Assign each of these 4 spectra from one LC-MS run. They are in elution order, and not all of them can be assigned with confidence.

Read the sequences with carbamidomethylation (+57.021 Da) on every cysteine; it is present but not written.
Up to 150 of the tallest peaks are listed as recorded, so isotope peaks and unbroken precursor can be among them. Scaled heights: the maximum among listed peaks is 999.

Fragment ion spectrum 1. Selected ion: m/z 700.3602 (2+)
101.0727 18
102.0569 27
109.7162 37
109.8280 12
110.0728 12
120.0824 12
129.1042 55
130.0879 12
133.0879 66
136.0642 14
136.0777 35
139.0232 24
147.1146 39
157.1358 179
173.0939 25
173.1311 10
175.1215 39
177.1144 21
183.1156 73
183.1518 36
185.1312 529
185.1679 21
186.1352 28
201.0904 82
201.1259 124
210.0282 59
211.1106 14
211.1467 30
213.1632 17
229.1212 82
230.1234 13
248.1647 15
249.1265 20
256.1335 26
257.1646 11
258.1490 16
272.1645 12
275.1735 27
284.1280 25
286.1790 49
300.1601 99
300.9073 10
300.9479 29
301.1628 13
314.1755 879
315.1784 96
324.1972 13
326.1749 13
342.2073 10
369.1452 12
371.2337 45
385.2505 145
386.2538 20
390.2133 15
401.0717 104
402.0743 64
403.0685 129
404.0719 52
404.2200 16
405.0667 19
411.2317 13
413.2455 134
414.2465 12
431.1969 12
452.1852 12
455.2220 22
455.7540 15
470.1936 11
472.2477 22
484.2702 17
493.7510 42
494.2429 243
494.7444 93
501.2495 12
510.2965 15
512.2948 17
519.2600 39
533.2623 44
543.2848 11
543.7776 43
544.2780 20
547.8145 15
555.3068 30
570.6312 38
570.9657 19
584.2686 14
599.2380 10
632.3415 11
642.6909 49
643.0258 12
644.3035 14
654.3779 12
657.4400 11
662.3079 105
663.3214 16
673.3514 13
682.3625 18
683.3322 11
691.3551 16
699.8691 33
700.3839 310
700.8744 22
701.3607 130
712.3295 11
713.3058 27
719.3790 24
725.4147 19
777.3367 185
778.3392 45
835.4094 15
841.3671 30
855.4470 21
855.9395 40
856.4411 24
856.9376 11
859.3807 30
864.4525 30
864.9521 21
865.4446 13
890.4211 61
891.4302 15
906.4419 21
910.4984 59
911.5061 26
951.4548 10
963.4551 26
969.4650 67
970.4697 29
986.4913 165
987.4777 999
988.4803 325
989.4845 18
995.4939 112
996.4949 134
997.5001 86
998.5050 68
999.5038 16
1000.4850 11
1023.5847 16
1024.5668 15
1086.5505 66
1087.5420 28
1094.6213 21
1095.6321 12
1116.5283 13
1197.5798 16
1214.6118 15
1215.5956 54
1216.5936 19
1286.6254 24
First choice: IAEVPLN(deam)EEEQK
Match probability: 99%
Alternatives: none
Organism: Brochothrix thermosphacta
Explained peaks: 147.11 y1, 275.17 y2, 404.22 y3, 533.26 y4, 662.31 y5, 777.34 y6, 890.42 y7, 987.48 y8, 494.24 y8^2, 1086.55 y9, 543.78 y9^2, 1215.60 y10, 1286.63 y11, 185.13 b2, 314.18 b3, 413.25 b4, 510.30 b5, 996.49 b9, 129.10 y1-H2O, 130.09 y1-NH3, 257.16 y2-H2O, 258.15 y2-NH3, 644.30 y5-H2O, 969.47 y8-H2O, 1197.58 y10-H2O, 157.14 a2, 286.18 a3, 385.25 a4, 691.36 p-H2O^2, 173.09 internal AE-CO, 183.15 internal PL-CO, 201.09 internal AE, 201.13 internal EV-CO, 211.11 internal EV-H2O, 211.15 internal PL, 229.12 internal EV, 300.16 internal AEV, 326.17 internal EVP, 455.22 internal PLN(deam)E, 584.27 internal PLN(deam)EE, 713.31 internal PLN(deam)EEE, 101.07 imm(Q), 102.06 imm(E), 186.14 b2 13C, 230.12 internal EV 13C, 301.16 internal AEV 13C, 315.18 b3 13C, 386.25 a4 13C, 414.25 b4 13C, 494.74 y8^2 13C, 544.28 y9^2 13C, 778.34 y6 13C, 891.43 y7 13C, 970.47 y8-H2O 13C, 988.48 y8 13C, 989.48 y8 13C2, 997.50 b9 13C, 998.51 b9 13C2, 999.50 b9 13C3, 1216.59 y10 13C

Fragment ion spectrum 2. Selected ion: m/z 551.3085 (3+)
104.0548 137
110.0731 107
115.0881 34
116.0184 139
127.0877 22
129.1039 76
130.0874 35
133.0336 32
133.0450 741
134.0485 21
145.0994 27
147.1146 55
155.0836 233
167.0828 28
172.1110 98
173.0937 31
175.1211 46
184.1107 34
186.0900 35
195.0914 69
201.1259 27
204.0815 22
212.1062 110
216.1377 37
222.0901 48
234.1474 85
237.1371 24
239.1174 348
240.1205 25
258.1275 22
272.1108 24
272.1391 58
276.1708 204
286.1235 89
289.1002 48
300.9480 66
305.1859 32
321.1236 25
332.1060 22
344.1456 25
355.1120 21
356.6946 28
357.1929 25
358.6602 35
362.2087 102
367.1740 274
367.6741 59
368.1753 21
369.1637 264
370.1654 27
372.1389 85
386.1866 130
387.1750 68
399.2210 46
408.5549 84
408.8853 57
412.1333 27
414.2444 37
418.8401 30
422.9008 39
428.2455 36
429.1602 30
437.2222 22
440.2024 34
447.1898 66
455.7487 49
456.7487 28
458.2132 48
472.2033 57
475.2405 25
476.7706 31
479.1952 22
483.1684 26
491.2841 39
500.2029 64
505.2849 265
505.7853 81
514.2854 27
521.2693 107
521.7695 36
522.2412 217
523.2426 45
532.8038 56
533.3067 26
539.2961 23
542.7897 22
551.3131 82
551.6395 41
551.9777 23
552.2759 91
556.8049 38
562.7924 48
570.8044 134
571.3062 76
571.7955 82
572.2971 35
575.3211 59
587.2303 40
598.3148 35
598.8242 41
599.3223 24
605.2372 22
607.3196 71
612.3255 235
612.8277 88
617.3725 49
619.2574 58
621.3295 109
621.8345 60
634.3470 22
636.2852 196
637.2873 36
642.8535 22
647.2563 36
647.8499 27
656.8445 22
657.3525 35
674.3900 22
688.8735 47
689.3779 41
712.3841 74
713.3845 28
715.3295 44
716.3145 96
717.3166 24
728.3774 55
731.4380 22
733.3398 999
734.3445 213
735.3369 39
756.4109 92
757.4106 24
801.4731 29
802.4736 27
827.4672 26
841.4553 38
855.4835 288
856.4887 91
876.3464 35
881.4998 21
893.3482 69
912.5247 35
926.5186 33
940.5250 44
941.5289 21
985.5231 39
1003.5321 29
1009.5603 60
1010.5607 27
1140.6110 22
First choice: RN(deam)NATLGLVHAIDTR
Match probability: 65%
Alternatives: RNN(deam)ATLGLVHAIDTR - 10%
These differ only in where the modification sits.
Explained peaks, taking the likeliest candidate: 175.12 y1, 276.17 y2, 575.32 y5, 712.38 y6, 356.69 y6^2, 491.28 y9^2, 272.14 b2, 386.19 b3, 728.38 b7, 841.46 b8, 940.53 b9, 539.30 b10^2, 688.87 b13^2, 110.07 imm(H), 357.19 y6^2 13C, 689.38 b13^2 13C, 713.38 y6 13C, 941.53 b9 13C

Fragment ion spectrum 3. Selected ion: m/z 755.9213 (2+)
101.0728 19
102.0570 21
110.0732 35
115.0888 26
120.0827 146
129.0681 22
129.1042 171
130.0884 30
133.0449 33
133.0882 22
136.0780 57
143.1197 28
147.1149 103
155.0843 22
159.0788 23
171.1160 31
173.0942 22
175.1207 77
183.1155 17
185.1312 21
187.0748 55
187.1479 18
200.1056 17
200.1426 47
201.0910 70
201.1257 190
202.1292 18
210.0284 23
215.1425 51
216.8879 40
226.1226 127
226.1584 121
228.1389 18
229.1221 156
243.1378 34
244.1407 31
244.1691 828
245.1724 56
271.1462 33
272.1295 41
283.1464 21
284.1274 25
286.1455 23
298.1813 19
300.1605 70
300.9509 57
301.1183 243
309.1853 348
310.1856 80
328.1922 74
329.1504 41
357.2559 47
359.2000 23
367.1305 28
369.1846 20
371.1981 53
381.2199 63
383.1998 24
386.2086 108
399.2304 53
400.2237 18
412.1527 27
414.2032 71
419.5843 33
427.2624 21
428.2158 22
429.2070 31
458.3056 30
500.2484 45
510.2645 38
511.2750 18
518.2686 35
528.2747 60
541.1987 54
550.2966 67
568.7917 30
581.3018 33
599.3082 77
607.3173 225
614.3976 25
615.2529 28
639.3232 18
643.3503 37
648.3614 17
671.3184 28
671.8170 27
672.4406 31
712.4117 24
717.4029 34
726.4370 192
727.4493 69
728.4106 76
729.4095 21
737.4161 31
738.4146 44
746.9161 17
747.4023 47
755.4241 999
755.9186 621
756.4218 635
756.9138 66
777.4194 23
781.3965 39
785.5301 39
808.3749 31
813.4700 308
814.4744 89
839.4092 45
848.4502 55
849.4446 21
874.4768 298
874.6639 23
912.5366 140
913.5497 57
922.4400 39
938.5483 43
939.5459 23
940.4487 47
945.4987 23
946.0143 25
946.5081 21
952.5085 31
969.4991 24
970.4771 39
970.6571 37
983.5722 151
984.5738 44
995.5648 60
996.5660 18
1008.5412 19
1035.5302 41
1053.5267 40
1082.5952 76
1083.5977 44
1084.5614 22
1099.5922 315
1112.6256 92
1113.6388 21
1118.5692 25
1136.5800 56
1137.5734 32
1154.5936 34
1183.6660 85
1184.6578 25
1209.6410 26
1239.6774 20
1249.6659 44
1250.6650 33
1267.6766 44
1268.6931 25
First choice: QEGN(-nh3)EGKLTITIPK
Match probability: 45%
Alternatives: Q(-nh3)EGNEGKLTITIPK - 25%
These differ only in where the modification sits.
Explained peaks, taking the likeliest candidate: 147.11 y1, 244.17 y2, 357.26 y3, 458.31 y4, 672.44 y6, 785.53 y7, 970.66 y9, 412.15 b4, 541.20 b5, 839.41 b8, 940.45 b9, 1053.53 b10, 1154.59 b11, 1267.68 b12, 129.10 y1-H2O, 130.09 y1-NH3, 226.16 y2-H2O, 922.44 b9-H2O, 1035.53 b10-H2O, 518.27 b10-H2O^2, 1136.58 b11-H2O, 568.79 b11-H2O^2, 1249.67 b12-H2O, 101.07 a1, 1239.68 a12, 746.92 p-H2O^2, 747.40 p-NH3^2, 755.92 p^2, 102.06 imm(E), 245.17 y2 13C, 756.42 p^2 13C, 1137.57 b11-H2O 13C, 1250.67 b12-H2O 13C

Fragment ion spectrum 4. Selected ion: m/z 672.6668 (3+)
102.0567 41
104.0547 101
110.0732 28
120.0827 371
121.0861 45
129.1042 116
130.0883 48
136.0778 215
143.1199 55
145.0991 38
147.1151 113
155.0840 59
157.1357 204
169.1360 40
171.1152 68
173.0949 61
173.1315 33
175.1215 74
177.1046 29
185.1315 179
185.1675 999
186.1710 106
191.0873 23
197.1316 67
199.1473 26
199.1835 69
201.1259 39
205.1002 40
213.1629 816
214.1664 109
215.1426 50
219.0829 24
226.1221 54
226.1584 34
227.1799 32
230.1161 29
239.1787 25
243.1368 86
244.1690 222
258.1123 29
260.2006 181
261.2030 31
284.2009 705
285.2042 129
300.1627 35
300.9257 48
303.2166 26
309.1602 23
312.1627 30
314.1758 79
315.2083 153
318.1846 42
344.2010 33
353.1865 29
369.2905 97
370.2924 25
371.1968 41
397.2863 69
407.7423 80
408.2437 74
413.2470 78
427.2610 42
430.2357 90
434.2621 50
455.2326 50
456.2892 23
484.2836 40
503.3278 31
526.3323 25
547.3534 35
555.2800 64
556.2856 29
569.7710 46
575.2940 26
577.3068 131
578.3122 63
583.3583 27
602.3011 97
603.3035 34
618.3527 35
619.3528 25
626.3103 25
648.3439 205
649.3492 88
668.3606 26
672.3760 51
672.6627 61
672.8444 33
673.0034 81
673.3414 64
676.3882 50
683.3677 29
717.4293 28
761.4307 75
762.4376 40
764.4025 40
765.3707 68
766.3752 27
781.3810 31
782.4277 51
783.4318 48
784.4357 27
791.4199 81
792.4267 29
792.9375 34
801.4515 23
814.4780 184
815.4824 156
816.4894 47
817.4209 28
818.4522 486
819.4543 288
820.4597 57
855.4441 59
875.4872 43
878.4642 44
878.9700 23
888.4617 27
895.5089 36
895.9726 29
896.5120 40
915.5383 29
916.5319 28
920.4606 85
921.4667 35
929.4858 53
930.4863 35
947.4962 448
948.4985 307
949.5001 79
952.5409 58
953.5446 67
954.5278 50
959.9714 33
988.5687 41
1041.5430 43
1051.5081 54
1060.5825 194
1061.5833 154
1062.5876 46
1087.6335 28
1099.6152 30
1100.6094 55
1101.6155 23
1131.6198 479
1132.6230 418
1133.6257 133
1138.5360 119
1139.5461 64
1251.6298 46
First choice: PGATQFYLSMEDELMKR
Match probability: 99%
Alternatives: none
Organism: Brochothrix thermosphacta
Explained peaks: 175.12 y1, 303.22 y2, 434.26 y3, 547.35 y4, 676.39 y5, 791.42 y6, 920.46 y7, 1051.51 y8, 1138.54 y9, 569.77 y9^2, 1251.63 y10, 626.31 y10^2, 781.38 y12^2, 959.97 y16^2, 155.08 b2, 226.12 b3, 455.23 b5, 602.30 b6, 765.37 b7, 878.46 b8, 309.16 b4-H2O, 672.66 p^3, 102.06 imm(E), 104.05 imm(M), 120.08 imm(F), 136.08 imm(Y), 121.09 imm(F) 13C, 603.30 b6 13C, 673.00 p^3 13C, 673.34 p^3 13C2, 766.38 b7 13C, 792.43 y6 13C, 921.47 y7 13C, 1139.55 y9 13C

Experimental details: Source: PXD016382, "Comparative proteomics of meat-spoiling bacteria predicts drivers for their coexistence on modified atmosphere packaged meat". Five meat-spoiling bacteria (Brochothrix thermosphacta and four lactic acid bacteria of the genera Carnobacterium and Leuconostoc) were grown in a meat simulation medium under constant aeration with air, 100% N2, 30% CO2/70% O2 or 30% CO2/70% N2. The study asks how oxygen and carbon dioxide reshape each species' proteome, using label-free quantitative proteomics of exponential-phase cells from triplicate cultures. Sample conditions: material: bacterial cells; medium: meat simulation medium; time: exponential growth phase. Digestion protease: trypsin. Which instrument and fragmentation? Q Exactive HF-X and HCD.